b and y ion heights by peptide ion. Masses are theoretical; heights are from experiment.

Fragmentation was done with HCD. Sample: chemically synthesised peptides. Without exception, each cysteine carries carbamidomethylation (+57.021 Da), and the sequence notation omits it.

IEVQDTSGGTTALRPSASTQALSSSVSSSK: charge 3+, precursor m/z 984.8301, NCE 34
147.113:29 <y1>
161.092:6 <y3(2+)>
234.145:88 <y2>
243.134:999 <b2>
321.177:100 <y3>
342.202:158 <b3>
408.209:277 <y4>
470.261:39 <b4>
507.277:66 <y5>
585.288:36 <b5>
594.309:116 <y6>
681.341:123 <y7>
686.336:33 <b6>
762.381:18 <y16(2+)>
768.373:257 <y8>
840.432:84 <y17(2+)>
881.457:136 <y9>
896.974:62 <y18(2+)>
932.492:61 <y19(2+)>
952.495:106 <y10>
983.016:94 <y20(2+)>
1033.540:89 <y21(2+)>
1062.051:136 <y22(2+)>
1080.553:34 <y11>
1090.561:359 <y23(2+)>
1134.077:434 <y24(2+)>
1181.601:38 <y12>
1184.601:411 <y25(2+)>
1242.115:515 <y26(2+)>
1268.633:37 <y13>
1306.144:226 <y27(2+)>
1316.657:13 <b27(2+)>
1339.670:24 <y14>
1355.678:167 <y28(2+)>
1403.689:22 <b29(2+)>
1420.199:24 <y29(2+)>
1426.702:13 <y15>
1429.728:18 <b14>
1523.755:104 <y16>
1526.781:11 <b15>
1679.856:16 <y17>

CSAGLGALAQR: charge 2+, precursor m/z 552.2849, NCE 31
175.119:999 <y1>
248.070:342 <b2>
303.178:76 <y2>
319.107:174 <b3>
374.215:101 <y3>
376.129:69 <b4>
472.270:23 <y10(2+)>
487.299:158 <y4>
489.213:50 <b5>
558.336:66 <y5>
615.357:599 <y6>
728.441:27 <y7>
785.463:355 <y8>
801.392:60 <b9>
856.500:218 <y9>
943.532:61 <y10>

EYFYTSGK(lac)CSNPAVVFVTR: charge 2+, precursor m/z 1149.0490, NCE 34
175.119:497 <y1>
276.167:298 <y2>
293.113:713 <b2>
375.235:246 <y3>
440.182:172 <b3>
522.303:699 <y4>
621.372:577 <y5>
720.440:140 <y6>
791.477:86 <y7>
888.530:999 <y8>
1002.573:232 <y9>
1089.605:431 <y10>
1506.773:106 <y13>

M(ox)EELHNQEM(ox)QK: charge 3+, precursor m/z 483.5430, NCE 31
138.089:24 <y2(2+)>
147.113:986 <y1>
275.171:360 <y2>
277.085:484 <b2>
328.639:200 <b5(2+)>
340.158:111 <y5(2+)>
385.661:75 <b6(2+)>
397.179:218 <y6(2+)>
406.128:290 <b3>
422.207:676 <y3>
449.690:55 <b7(2+)>
465.709:882 <y7(2+)>
514.211:13 <b8(2+)>
519.212:510 <b4>
522.251:611 <y8(2+)>
551.249:811 <y4>
586.772:514 <y9(2+)>
651.293:551 <y10(2+)>
656.271:999 <b5>
679.308:419 <y5>
770.314:100 <b6>
793.351:505 <y6>
898.372:113 <b7>
930.410:19 <y7>
1027.415:176 <b8>
1043.494:19 <y8>

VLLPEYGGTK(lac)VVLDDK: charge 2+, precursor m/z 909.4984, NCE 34
147.113:253 <y1>
213.160:999 <b2>
262.140:289 <y2>
326.244:68 <b3>
377.167:224 <y3>
490.251:286 <y4>
589.319:287 <y5>
633.832:28 <y11(2+)>
688.388:170 <y6>
746.880:228 <y13(2+)>
803.422:26 <y14(2+)>
888.504:103 <y7>
989.551:62 <y8>
1046.573:146 <y9>
1103.594:397 <y10>
1266.658:500 <y11>
1395.700:136 <y12>
1492.753:379 <y13>
1605.837:30 <y14>

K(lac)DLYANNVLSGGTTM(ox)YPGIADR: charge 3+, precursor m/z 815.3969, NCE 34
175.119:999 <y1>
316.150:126 <b2>
361.183:91 <y3>
429.234:144 <b3>
599.282:110 <y11(2+)>
628.341:363 <y6>
791.405:197 <y7>
891.421:113 <b7>
891.428:113 <y17(2+)>
938.440:142 <y8>
1008.478:151 <y19(2+)>
1039.488:123 <y9>
1341.610:186 <y13>
1454.694:151 <y14>

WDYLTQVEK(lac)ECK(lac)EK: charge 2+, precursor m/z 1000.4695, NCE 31
147.113:194 <y1>
276.155:147 <y2>
302.114:993 <b2>
465.177:999 <b3>
476.271:122 <y3>
547.755:9 <y7(2+)>
578.261:149 <b4>
679.309:112 <b5>
711.843:14 <y10(2+)>
765.345:19 <y5>
849.916:12 <y12(2+)>
906.436:55 <b7>
1035.478:3 <b8>
1235.594:20 <b9>
1364.637:27 <b10>

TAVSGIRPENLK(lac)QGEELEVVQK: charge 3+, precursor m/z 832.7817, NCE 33
147.113:269 <y1>
173.092:999 <b2>
272.160:181 <b3>
275.171:309 <y2>
343.203:33 <b7(2+)>
374.240:384 <y3>
456.251:44 <b9(2+)>
473.308:286 <y4>
602.351:185 <y5>
685.399:209 <b7>
715.435:205 <y6>
844.477:156 <y7>
911.495:87 <b9>
973.520:74 <y8>
984.523:95 <y16(2+)>
1025.537:316 <b10>
1030.542:579 <y9>
1041.066:72 <y17(2+)>
1069.576:166 <y18(2+)>
1113.092:454 <y19(2+)>
1138.621:450 <b11>
1158.600:273 <y10>
1162.626:212 <y20(2+)>
1338.738:285 <b12>
1358.716:54 <y11>
1466.796:49 <b13>